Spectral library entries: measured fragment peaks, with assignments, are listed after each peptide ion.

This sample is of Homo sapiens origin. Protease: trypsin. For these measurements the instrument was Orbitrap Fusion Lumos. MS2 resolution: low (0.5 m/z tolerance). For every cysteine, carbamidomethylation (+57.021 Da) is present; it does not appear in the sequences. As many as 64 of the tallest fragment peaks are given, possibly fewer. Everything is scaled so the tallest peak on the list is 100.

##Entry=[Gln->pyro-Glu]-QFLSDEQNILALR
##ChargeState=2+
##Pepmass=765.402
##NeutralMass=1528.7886
m/z,Int.,assignment
175.07,42,y1
183.15,15,
201.15,13,
244.07,16,
245.12,14,
268.11,15,
277.05,14,
288.25,40,y2
298.12,19,
321.31,16,
339.94,15,
356.05,15,
357.16,14,
359.20,64,y3
372.17,39,b3
412.21,15,
425.21,17,
429.21,14,
459.17,22,b4
467.37,29,
472.30,100,y4
473.24,29,y4 isotope
474.27,24,
484.04,26,
509.95,23,
520.09,24,
537.05,30,
574.46,24,
585.41,38,y5
620.01,33,
621.34,32,
630.01,30,
631.09,41,
644.37,30,
649.35,33,
664.89,33,
681.79,31,
698.32,32,
699.39,72,y6
720.13,41,
730.15,38,
734.15,63,
743.42,35,
756.86,31,
819.98,16,
827.42,84,y7
828.47,24,y7 isotope
847.51,23,
848.47,14,
904.49,17,
929.75,13,
946.30,19,
956.51,52,y8
957.49,35,y8 isotope
958.31,18,
992.42,22,
994.52,13,
1058.42,21,b9
1059.55,30,
1071.47,50,y9
1072.48,42,y9 isotope
1073.44,21,
1158.56,41,y10
1159.48,40,
P(correct): 0.99

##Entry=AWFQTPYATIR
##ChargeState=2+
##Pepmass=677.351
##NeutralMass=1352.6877
m/z,Int.,assignment
120.07,51,immonium F
130.11,21,
169.11,19,
173.08,19,
175.16,38,y1
183.16,18,
187.07,29,
207.15,51,
214.06,25,
217.16,29,
229.04,17,
230.17,39,a2
233.13,33,
234.10,77,
235.14,53,
258.11,57,b2
262.13,63,
276.09,23,
284.10,18,
288.25,29,y2
329.19,25,
349.16,77,
369.15,24,
376.07,21,
377.08,23,a3
389.11,22,y3
448.32,19,
468.08,32,
496.20,57,
497.23,28,
506.96,24,
513.26,63,
514.24,65,
546.37,25,
559.54,20,
564.25,20,
590.89,21,
591.84,22,
610.13,24,
640.37,44,
645.22,48,
655.94,100,
659.28,36,
668.34,34,prec-18^2
669.15,44,
720.33,55,y6
721.27,43,
790.36,32,
821.41,40,y7
822.35,20,y7 isotope
846.34,45,
847.43,51,
850.42,21,
949.44,42,y8
950.47,37,
956.41,23,
972.30,23,
978.42,32,
1045.64,18,
1093.44,58,
1094.53,29,
1096.53,51,y9
1097.59,37,y9 isotope
1182.59,20,
P(correct): 0.99

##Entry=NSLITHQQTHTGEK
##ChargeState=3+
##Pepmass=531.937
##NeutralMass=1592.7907
m/z,Int.,assignment
136.08,6,
137.17,4,
140.19,6,
147.07,6,y1
172.96,5,
174.12,6,a2
175.08,5,
185.07,4,b2-17
195.08,5,
201.18,5,
202.05,4,
236.78,5,
240.08,5,
254.18,10,
259.12,5,y2-17
271.26,4,
281.93,6,
287.08,5,a3
315.42,6,
330.28,7,
333.56,8,
343.00,4,
346.29,5,
377.24,10,
397.31,7,
400.53,7,
434.00,8,y4
457.00,8,
458.36,9,
460.47,9,
462.21,11,b8^2
481.35,11,
510.40,16,
518.39,100,
519.46,12,
523.68,15,
525.91,24,prec-18^3
578.79,7,
580.06,7,
584.08,13,y10^2
603.04,6,
620.26,6,
631.76,8,
636.08,10,
640.18,11,y11^2
672.28,7,y6
679.53,10,
688.41,8,
693.30,24,
694.36,6,
696.83,13,y12^2
745.26,5,
747.65,8,
761.25,4,
765.38,10,
783.17,4,
793.37,8,
794.31,4,
802.43,6,
847.25,4,
897.37,4,
911.23,4,
928.40,5,y8
1017.20,4,
P(correct): 0.99